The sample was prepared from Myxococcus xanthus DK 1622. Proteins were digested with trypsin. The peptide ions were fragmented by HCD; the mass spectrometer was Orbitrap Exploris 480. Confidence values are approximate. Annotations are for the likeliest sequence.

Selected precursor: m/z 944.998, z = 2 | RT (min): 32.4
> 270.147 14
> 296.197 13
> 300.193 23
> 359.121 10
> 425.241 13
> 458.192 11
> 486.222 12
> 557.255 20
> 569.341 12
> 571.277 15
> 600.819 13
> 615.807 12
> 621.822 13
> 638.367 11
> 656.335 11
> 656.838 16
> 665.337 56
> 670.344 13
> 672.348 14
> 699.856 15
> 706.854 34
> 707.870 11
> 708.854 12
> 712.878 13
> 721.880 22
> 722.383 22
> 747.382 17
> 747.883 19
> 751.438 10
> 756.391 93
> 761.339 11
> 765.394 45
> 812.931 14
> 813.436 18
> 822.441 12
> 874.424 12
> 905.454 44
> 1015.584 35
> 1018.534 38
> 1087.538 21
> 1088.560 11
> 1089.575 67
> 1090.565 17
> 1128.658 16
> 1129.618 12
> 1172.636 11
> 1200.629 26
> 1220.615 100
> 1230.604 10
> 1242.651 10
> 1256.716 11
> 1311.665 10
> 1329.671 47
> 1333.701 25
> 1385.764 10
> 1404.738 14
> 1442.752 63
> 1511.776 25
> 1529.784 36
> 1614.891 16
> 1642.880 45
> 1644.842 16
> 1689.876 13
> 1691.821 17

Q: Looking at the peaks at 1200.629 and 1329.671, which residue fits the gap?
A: Delta = 129.042; match: glutamate (E) (residue mass 129.043).

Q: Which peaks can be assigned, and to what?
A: y9 at 1015.584, y10 +L at 1128.658, y11 +Q at 1256.716, y12 +E at 1385.764, b7 at 761.339, b8 +L at 874.424, b10 +GR at 1087.538, b11 +I at 1200.629, b11 2+ at 600.819, b12 +E at 1329.671, b12 2+ at 665.337, b13 +L at 1442.752, b13 2+ at 721.880, b14 +S at 1529.784, b14 2+ at 765.394, b15 +L at 1642.880, b3-H2O at 270.147, b5-H2O at 486.222, b12-H2O at 1311.665, b12-H2O 2+ at 656.335, b13-H2O 2+ at 712.878, b14-H2O at 1511.776, b14-H2O 2+ at 756.391, b15-H2O 2+ at 812.931, b15-NH3 2+ at 813.436, a11 at 1172.636, int. SLV at 300.193, b12-H2O 2+ 13C at 656.838, b13 2+ 13C at 722.383

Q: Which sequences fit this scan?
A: VTSTDEQLGRIELSLVE, probability 99%
Probable second peptide in the scan: VVDGDAIMAIC(+57.02)TGELVAR/2 at m/z 945.48, with b6 at 557.255, b7 at 670.344, y8 at 905.454, y9 at 1018.534, y10 at 1089.575, y11 at 1220.615, y12 at 1333.701, y13 at 1404.738, y16 at 1691.821